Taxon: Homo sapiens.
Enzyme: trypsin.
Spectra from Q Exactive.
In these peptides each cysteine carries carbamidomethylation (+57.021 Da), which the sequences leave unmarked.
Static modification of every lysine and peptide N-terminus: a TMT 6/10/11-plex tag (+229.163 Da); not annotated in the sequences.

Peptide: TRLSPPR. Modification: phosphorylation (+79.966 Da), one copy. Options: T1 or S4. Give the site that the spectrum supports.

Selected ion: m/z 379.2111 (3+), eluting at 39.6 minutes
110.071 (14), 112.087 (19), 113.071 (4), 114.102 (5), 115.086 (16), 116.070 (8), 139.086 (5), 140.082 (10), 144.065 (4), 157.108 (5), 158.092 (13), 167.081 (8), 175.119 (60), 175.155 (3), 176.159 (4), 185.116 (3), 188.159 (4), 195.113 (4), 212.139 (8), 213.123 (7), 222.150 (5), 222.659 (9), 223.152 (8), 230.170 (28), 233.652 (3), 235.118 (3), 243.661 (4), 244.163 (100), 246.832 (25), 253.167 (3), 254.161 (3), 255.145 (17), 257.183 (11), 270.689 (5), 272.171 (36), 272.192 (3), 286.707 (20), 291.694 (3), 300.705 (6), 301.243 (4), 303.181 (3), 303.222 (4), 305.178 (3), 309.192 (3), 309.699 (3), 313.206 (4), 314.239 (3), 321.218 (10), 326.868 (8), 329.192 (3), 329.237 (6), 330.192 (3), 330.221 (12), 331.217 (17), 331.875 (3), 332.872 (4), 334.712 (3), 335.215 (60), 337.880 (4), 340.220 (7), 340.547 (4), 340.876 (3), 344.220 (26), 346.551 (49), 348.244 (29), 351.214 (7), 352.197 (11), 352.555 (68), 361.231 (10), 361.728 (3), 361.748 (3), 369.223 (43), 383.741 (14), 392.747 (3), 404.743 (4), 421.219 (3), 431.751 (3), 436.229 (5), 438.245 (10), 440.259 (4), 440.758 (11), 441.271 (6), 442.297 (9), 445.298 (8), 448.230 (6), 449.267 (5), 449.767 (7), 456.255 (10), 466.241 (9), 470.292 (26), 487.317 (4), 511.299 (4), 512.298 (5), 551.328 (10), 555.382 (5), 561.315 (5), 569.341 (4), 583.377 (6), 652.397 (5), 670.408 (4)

Placement on S4 fits b(2)^2+ at 244.163, b(3)^2+ at 300.705 and b(1) at 331.217; placement on T1 does not. The modification sits at S4, so the peptide is TRLS[Phospho]PPR.

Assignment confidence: secure
Fragment assignments:
imm R-17	112.087
y(1)-18	157.108
y(1)-17	158.092
y(1)	175.119
y(3)^2+	185.116
internal PP	195.113
cleaved tag	230.170
b(2)^2+	244.163
y(2)-18	254.161
y(2)-17	255.145
y(2)	272.171
b(3)^2+	300.705
a(1)	303.222
b(1)	331.217
b(4)-98^2+	335.215
parent-98^3+	346.551
y(3)-18	351.214
y(3)-17	352.197
y(3)	369.223
b(5)-98^2+	383.741
y(4)-98	438.245
b(2)-17	470.292
b(2)	487.317
y(5)-98	551.328
b(3)-17	583.377